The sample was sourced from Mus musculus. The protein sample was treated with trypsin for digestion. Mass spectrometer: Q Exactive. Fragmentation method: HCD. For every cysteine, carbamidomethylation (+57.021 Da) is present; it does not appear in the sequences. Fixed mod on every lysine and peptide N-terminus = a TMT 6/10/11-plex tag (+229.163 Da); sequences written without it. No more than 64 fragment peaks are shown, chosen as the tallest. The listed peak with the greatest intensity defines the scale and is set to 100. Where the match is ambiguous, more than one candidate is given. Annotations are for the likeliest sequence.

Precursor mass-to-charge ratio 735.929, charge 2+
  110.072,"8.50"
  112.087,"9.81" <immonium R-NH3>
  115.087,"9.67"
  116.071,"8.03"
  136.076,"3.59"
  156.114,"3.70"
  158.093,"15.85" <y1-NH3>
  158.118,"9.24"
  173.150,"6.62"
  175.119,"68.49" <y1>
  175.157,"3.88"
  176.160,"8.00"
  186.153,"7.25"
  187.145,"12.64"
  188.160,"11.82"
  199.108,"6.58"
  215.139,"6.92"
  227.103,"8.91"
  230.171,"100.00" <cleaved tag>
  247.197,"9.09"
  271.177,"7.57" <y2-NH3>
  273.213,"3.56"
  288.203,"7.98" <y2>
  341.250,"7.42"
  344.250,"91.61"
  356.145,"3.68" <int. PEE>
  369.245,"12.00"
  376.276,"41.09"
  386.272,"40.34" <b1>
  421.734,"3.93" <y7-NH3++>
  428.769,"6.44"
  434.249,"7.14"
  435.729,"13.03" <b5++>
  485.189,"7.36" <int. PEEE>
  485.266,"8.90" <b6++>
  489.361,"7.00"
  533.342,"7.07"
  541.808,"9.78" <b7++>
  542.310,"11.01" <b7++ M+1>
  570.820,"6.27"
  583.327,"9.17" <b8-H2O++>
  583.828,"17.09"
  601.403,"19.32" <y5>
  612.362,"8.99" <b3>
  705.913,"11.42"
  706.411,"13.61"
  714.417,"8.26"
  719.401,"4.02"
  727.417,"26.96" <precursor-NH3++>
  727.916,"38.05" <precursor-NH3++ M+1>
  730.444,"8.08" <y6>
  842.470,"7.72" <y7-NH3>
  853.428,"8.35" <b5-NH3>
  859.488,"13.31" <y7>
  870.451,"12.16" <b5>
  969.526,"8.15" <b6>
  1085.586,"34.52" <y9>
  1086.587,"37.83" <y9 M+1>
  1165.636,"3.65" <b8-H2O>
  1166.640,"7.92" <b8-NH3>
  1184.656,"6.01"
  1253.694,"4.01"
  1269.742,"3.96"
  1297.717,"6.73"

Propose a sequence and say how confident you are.
RPEEEVLTLR, 99%

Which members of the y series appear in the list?
y1, y2, y5, y6, y7 and y9.

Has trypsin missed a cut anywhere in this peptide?
No missed sites.